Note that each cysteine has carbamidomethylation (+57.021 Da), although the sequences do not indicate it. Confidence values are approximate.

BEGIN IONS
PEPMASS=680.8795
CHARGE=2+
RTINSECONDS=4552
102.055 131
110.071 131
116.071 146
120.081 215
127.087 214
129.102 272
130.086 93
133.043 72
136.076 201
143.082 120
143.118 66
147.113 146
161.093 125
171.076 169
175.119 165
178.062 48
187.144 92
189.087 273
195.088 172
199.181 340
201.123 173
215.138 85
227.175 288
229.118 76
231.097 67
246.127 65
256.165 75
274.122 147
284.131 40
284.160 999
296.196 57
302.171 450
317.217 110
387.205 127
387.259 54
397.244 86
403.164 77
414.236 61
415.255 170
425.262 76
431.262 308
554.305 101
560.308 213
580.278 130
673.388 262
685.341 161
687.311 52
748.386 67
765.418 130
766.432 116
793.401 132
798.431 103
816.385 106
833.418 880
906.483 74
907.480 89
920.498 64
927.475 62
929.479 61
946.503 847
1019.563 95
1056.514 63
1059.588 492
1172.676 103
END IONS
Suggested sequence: STILLCLENGLK
Estimated probability: 99%
Mods: only the fixed ones | Chemical formula: C59H105N15O19S | Calculated mass: 1359.7432 Da | Matched intensity: 69% | Cleavages seen: 9 of 11 | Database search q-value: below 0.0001
Peak labels: E immonium at 102.06, y1-H2O+ at 129.10, y1-NH3+ at 130.09, C(cam) immonium at 133.04, y1+ at 147.11, a2+ at 161.09, b2-H2O+ at 171.08, int(TI-CO) at 187.14, b2+ at 189.09, int(IL-CO) at 199.18, int(TI) at 215.14, int(IL) at 227.18, int(LC-CO) at 246.13, int(LC) at 274.12, b3-H2O+ at 284.16, b3+ at 302.17, y3+ at 317.22, int(LLC) at 387.21, a4+ at 387.26, b4-H2O+ at 397.24, int(CLE) at 403.16, y4-NH3+ at 414.24, b4+ at 415.26, y4+ at 431.26, y5+ at 560.31, y6+ at 673.39, y7-NH3+ at 816.39, y7+ at 833.42, y8-NH3+ at 929.48, y8+ at 946.50, y9+ at 1059.59, y10+ at 1172.68

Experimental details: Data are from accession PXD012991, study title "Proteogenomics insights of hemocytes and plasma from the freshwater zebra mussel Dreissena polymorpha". Source species: Dreissena polymorpha. The peptides result from digestion with trypsin. The data come from Q Exactive.